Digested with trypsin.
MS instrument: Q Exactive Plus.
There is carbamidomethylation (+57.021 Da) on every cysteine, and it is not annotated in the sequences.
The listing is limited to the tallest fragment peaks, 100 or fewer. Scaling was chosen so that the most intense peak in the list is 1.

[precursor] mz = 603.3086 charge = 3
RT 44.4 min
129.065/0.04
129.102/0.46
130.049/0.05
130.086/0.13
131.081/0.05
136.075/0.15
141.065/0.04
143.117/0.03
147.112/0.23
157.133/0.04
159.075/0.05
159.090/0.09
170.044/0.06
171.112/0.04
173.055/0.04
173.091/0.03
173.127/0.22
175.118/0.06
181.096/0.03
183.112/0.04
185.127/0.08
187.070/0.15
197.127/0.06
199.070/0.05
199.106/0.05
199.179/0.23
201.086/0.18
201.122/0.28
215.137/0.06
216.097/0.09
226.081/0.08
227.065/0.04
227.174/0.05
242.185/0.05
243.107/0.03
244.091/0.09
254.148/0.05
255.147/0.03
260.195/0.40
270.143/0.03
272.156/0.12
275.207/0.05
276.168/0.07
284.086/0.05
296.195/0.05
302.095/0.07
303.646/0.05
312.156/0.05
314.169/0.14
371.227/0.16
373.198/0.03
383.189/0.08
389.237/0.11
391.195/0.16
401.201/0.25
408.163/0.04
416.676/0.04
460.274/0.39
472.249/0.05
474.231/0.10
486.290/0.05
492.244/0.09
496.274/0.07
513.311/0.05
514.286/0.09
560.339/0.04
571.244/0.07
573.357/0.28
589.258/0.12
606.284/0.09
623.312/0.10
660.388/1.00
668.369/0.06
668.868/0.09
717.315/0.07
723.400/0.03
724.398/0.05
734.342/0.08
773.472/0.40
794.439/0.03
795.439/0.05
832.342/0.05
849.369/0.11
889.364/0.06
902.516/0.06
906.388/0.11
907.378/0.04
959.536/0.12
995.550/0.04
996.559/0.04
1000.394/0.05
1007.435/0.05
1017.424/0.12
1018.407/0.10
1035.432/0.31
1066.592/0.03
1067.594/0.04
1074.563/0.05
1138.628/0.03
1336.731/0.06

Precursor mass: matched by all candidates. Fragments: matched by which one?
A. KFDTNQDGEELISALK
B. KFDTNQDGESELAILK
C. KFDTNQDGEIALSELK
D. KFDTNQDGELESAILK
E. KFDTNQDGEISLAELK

Option E. Matching the b and y ions to the spectrum gives 15 for A, 15 for B, 17 for C, 16 for D and 19 for E.

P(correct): 0.99
Marked peaks:
| m/z | ion |
|---|---|
| 147.112 | y1 |
| 260.195 | y2 |
| 389.237 | y3 |
| 460.274 | y4 |
| 573.357 | y5 |
| 660.388 | y6 |
| 773.472 | y7 |
| 902.516 | y8 |
| 959.536 | y9 |
| 1074.563 | y10 |
| 276.168 | b2 |
| 391.195 | b3 |
| 492.244 | b4 |
| 606.284 | b5 |
| 303.646 | b5++ |
| 734.342 | b6 |
| 849.369 | b7 |
| 906.388 | b8 |
| 1035.432 | b9 |
| 129.102 | y1-H2O |
| 130.086 | y1-NH3 |
| 242.185 | y2-H2O |
| 371.227 | y3-H2O |
| 474.231 | b4-H2O |
| 589.258 | b5-NH3 |
| 717.315 | b6-NH3 |
| 832.342 | b7-NH3 |
| 416.676 | b7-NH3++ |
| 889.364 | b8-NH3 |
| 1017.424 | b9-H2O |
| 1018.407 | b9-NH3 |
| 1007.435 | a9 |
| 157.133 | int LA-CO |
| 159.075 | int GE-CO |
| 173.055 | int DG |
| 173.091 | int AE-CO |
| 173.127 | int IS-CO |
| 183.112 | int IS-H2O |
| 185.127 | int LA |
| 187.070 | int GE |
| 201.086 | int AE |
| 201.122 | int IS |
| 216.097 | int TN |
| 243.107 | int NQ |
| 244.091 | int QD |
| 284.086 | int DGE-H2O |
| 302.095 | int DGE |
| 314.169 | int LAE |
| 401.201 | int SLAE |